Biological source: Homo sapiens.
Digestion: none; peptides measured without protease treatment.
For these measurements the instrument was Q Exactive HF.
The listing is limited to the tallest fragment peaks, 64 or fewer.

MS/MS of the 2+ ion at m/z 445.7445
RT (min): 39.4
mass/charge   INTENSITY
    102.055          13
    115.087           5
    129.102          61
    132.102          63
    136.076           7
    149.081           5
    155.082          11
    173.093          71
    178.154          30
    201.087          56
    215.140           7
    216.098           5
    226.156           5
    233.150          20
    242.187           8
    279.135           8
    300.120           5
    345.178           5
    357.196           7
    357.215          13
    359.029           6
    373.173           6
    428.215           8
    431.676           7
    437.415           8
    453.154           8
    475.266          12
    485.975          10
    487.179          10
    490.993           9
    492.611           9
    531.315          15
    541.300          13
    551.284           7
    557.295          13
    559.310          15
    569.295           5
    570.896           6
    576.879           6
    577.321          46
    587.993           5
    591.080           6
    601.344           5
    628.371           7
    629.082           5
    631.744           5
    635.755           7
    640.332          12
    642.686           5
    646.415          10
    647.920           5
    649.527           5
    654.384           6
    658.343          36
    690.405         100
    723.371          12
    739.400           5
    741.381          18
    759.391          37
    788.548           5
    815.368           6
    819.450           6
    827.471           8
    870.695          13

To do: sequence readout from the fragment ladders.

The uncharged mass of the precursor at m/z 445.7445 (2+) is 889.474 Da.

y series, C-terminal residue first, counted from water plus a proton (19.018):
y1 132.102: +113.084 = L/I
y2 233.150: +101.048 = T
y? 577.321: +344.171 = a gap that this step does not resolve
y? 690.405: +113.084 = L/I
y? 819.450: +129.045 = E
From the final y ion to the full peptide (MH+): 71.03 = A

b ions, from the N-terminus, starting at a proton (1.007):
b2 201.087: +200.080 = a gap (could be A + E, or C + P, in either order)
b? 557.295: +356.208 = a gap that this step does not resolve
b? 658.343: +101.048 = T
b? 759.391: +101.048 = T
Between the last b ion and the whole peptide (MH+ - H2O): 113.08 = L/I

The complement of y 577.321 lies 243.13 from b 557.295: a gap (could be D + K, or R + S, in either order)

These singly charged ions give only part of the sequence: AEL[gap 243.13]TTL. Mass does not tell L from I, so L stands for either.

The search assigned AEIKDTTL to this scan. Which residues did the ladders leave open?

243.13 = KD (calculated 243.122)
Total: 889.476 Da calculated, 889.474 Da from the precursor.

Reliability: 99%
Peak annotations: Imm-E at 102.055; y1+ at 132.102; a2+ at 173.093; b2+ at 201.087; y2-H2O+ at 215.140; y2+ at 233.150; IK internal at 242.187; KDT internal at 345.178; IKD internal at 357.215; b5+ at 557.295; y5-H2O+ at 559.310; y5+ at 577.321; b6-H2O+ at 640.332; b6+ at 658.343; y6+ at 690.405; b7-H2O+ at 741.381; b7+ at 759.391; y7+ at 819.450